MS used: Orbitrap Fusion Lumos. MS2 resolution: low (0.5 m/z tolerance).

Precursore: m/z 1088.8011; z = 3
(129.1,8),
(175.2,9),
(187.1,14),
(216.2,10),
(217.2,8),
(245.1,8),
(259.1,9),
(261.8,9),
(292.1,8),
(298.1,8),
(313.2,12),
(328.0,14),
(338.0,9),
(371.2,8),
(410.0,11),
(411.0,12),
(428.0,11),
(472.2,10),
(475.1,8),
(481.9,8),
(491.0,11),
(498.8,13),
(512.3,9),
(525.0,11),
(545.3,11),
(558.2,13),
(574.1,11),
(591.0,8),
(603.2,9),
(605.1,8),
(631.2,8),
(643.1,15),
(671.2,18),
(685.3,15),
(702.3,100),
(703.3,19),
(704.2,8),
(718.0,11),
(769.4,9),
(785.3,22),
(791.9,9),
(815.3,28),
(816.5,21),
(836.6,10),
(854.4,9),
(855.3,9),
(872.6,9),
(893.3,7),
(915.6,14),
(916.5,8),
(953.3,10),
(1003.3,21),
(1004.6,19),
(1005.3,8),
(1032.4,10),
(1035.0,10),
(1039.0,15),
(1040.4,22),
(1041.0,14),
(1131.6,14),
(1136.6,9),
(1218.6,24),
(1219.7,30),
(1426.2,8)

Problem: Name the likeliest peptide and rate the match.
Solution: T(ph)PDDFLNSVDEMDTGDTISQSTLPSQQSR [very strong]

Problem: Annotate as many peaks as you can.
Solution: 175.2 y1; 605.1 y5; 702.3 y6; 815.3 y7; 1003.3 y9; 1218.6 y11; 1041.0 y19++; 769.4 b6; 245.1 y2-NH3; 685.3 y6-NH3; 411.0 b4-H3PO4; 491.0 b4-H2O; 558.2 b5-H3PO4; 671.2 b6-H3PO4; 785.3 b7-H3PO4; 953.3 b8-NH3; 1131.6 y10 or b20++; 703.3 y6 isotope

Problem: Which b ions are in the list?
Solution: b6.

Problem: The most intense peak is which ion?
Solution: The m/z 702.3 peak is y6, meaning the last 6 residues (PSQQSR), charge 1+.